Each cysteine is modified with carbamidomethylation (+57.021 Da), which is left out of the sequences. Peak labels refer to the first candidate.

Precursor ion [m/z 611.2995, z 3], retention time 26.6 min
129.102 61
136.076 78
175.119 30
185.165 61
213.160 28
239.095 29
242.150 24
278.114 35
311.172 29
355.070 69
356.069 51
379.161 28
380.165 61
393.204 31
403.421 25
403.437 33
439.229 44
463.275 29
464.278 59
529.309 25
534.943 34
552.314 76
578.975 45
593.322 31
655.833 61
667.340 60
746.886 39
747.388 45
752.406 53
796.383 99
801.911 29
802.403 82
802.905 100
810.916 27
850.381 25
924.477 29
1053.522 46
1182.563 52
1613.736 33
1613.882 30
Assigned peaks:
m/z 175.119: y1
m/z 439.229: y3
m/z 552.314: y4
m/z 667.340: y5
m/z 796.383: y6
m/z 924.477: y7
m/z 1053.522: y8
m/z 1182.563: y9
m/z 655.833: y10^2
m/z 242.150: b2
m/z 746.886: y12-H3PO4^2
m/z 810.916: y13-H3PO4^2
m/z 311.172: b3-H3PO4
m/z 136.076: imm. Y
m/z 747.388: y12-H3PO4^2 M+1
Candidate sequences:
#1 IQS[+79.9663]IKEEKEDITYR (0.99)
Modified residues: phosphorylation on S3
Formula: C76H127N20O30P
Mass error: +0.1 ppm
Bonds covered: 10 of 13
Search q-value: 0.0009
Protein: Unconventional myosin-IXb (MYO9B, Q13459)
Location: 1970-1983
Taxon: Homo sapiens
Neutral mass: 1830.877 Da
Residues the ladder does not order: I1-Q2, S3-I4, T12-Y13

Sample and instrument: This sample is of Homo sapiens origin. The study examines how the DNA double strand break inducer etoposide changes phosphorylation of the NF-kB subunit RelA and its binding partners over time in U2OS cells. HA-RelA was immunoprecipitated from cells treated with etoposide for 30, 60 or 120 min or with DMSO vehicle, with three biological replicates each. Phosphopeptides were then quantified label-free. The sample: strain: U2OS; material: cells; genotype: stable HA-RelA expression; treatment: etoposide; dose: 50 µM; time: 60 min; medium: DMEM with 10% FBS; extract: anti-HA RelA immunoprecipitation, TiO2 phosphopeptide enrichment. Digestion protease: trypsin. Data were collected with HCD fragmentation on Q Exactive HF.